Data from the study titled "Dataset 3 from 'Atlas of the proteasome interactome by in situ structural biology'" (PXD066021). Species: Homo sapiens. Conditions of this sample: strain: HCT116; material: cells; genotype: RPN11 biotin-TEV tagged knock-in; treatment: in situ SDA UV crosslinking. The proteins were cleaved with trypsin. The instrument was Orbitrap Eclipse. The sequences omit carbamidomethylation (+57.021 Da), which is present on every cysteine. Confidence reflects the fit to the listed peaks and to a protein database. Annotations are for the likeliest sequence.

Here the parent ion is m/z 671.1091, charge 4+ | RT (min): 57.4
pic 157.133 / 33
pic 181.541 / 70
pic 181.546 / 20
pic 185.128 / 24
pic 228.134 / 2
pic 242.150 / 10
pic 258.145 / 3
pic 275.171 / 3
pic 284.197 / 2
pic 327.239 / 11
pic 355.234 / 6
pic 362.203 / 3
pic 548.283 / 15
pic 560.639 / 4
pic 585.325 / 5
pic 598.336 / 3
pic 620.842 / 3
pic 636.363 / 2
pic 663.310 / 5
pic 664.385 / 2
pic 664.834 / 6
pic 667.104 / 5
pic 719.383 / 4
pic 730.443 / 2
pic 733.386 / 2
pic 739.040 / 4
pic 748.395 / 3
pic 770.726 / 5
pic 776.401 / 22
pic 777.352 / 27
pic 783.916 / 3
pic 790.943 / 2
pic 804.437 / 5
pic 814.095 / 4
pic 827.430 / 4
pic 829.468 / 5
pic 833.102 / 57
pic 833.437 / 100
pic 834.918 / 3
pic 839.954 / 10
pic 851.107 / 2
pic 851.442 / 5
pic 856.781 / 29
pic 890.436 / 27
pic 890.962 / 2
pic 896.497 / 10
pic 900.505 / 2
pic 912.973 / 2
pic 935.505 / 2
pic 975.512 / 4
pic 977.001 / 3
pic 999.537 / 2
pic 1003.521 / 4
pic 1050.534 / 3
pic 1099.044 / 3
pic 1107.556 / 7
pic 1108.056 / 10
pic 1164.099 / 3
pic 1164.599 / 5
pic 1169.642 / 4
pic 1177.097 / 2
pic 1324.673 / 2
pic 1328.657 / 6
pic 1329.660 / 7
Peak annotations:
  833.437 y21³⁺+i
  833.102 y21³⁺
  157.133 a2
  856.781 y22³⁺
  777.352 y6
  890.436 y7
  185.128 b2
  776.401 y19³⁺
  548.283 y4
  327.239 a4
  242.150 b3
  896.497 b16²⁺
  1108.056 y18²⁺+i
  839.954 b15²⁺
  1329.660 y11+i
  1107.556 y18²⁺
  355.234 b4
  1328.657 y11
  664.834 y11²⁺
  1164.599 y19²⁺+i
  663.310 y5
  814.095 y20³⁺
  1003.521 y8
  1099.044 y18-NH3²⁺
  275.171 y2
  362.203 y3
  977.001 y16²⁺
  834.918 y14²⁺
  1050.534 y17²⁺
  258.145 y2-NH3
  1164.099 y19²⁺
  284.197 internal GII
  912.973 y15²⁺
  228.134 internal IN
Best match: LAGIINFQRPKDPNNLLNDWSQK
Match probability: 0.99
Alternatives: none
PTMs: none | Bond coverage: 17 of 22 | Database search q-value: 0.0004 | Organism: Homo sapiens